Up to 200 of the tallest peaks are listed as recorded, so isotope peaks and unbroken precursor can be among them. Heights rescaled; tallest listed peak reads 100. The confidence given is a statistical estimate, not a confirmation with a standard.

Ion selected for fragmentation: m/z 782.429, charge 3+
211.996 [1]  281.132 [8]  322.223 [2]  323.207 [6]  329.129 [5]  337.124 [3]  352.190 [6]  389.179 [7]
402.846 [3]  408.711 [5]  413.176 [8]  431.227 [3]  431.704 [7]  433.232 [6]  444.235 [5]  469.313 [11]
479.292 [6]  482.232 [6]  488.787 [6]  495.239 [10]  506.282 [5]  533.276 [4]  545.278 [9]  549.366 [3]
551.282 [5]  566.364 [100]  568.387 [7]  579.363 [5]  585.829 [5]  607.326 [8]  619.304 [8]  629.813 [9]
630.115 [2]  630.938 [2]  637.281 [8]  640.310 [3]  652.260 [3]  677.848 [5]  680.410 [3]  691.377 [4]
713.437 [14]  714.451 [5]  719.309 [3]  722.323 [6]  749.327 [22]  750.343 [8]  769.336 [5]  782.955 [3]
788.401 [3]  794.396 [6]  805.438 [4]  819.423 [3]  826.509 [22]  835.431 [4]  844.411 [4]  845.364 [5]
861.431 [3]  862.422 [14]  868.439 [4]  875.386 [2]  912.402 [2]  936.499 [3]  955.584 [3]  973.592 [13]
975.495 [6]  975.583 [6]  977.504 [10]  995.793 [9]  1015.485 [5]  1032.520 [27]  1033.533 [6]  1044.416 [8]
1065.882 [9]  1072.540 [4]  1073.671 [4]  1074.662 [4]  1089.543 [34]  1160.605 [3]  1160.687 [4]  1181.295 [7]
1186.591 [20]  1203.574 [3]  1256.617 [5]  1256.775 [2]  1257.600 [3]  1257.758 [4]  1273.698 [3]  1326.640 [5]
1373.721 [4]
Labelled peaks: 566.364 is y(5); 1089.543 is b(11); 1032.520 is b(10); 826.509 is y(7); 749.327 is b(7); 1186.591 is b(12); 862.422 is b(8); 713.437 is y(6); 973.592 is y(8); 469.313 is y(4); 1033.533 is b(10)+i; 975.495 is b(9); 323.207 is internal-PPK; 329.129 is internal-C[Carbamidomethyl]PA; 691.377 is internal-PSVFLF; 844.411 is b(8)-18; 431.227 is internal-PSVF
First choice: PPC[Carbamidomethyl]PAPELLGGPSVFLFPPKPK
Estimated probability: 0.99
Modified residues: carbamidomethylation on C3
Chemical formula: C113H173N25O27S
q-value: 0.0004
Specificity: one end was not made by the enzyme

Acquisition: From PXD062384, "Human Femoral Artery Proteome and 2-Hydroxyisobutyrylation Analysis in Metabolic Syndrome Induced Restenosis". Sample: Homo sapiens. Peptides were generated by digestion with trypsin. Which instrument? timsTOF Pro. Fragments with a clear isotope pattern were recalculated as singly charged ions.